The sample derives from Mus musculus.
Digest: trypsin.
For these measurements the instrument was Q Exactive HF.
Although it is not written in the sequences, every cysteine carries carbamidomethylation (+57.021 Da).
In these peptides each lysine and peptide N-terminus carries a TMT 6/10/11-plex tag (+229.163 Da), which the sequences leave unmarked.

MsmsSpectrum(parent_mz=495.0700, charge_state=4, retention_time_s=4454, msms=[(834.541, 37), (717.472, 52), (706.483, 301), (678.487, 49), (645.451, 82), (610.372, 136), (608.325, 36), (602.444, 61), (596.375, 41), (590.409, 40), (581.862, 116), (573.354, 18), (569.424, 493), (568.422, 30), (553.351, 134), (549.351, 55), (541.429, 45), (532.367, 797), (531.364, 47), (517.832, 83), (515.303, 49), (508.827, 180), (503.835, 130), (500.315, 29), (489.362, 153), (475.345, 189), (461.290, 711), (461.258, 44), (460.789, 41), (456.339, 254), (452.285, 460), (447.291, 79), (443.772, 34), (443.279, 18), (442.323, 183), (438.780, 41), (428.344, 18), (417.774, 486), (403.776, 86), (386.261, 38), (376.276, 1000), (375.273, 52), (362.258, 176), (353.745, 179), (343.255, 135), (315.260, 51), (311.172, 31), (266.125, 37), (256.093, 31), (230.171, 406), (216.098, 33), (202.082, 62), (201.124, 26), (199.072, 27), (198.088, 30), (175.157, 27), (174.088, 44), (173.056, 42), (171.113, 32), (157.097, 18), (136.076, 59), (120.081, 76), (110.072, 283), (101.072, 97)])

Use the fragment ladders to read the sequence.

The precursor is at m/z 495.0700, its charge is 4+, and its neutral mass is 1976.251 Da.

y series read C-terminus first; origin at water plus a proton (19.018):
y1 376.276: +357.258 = K(+229.16)
y2 475.345: +99.069 = V
y3 532.367: +57.022 = G
y4 645.451: +113.084 = L/I
Step from the last y ion to MH+: 1331.81 = an unread stretch

Series: b; read from: N-terminus; start: a proton (1.007):
b1 343.255: +342.248 = L/I with the terminal +229.16
b2 456.339: +113.084 = L/I
b3 569.424: +113.085 = L/I
b4 706.483: +137.059 = H
b5 834.541: +128.058 = Q

Given the precursor mass, the b ion at 834.541 and the y ion at 645.451 break bonds that are 498.27 apart: an unread stretch

Sequence with mass gaps: LLLHQ[gap 498.27]LGVK. L = Leu or Ile.

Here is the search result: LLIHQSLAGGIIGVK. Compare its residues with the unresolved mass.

SLAGGI weighs 498.280, for the gap of 498.27.
Its calculated mass is 1976.255 Da, and the precursor gives 1976.251.

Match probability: 90%
Ion assignments: 376.28 [y_1], 475.35 [y_2], 532.37 [y_3], 645.45 [y_4], 343.26 [b_1], 456.34 [b_2], 569.42 [b_3], 706.48 [b_4], 353.75 [b_4^2], 834.54 [b_5], 417.77 [b_5^2], 461.29 [b_6^2], 517.83 [b_7^2], 553.35 [b_8^2], 581.86 [b_9^2], 610.37 [b_10^2], 452.29 [b_6-H2O^2], 508.83 [b_7-H2O^2], 573.35 [b_9-NH3^2], 315.26 [a_1], 428.34 [a_2], 541.43 [a_3], 678.49 [a_4], 157.10 [int. GV], 171.11 [int. GI], 198.09 [int. QS-H2O], 201.12 [int. SL], 216.10 [int. QS], 266.13 [int. HQ], 101.07 [immonium Q], 110.07 [immonium H], 230.17 [intact tag]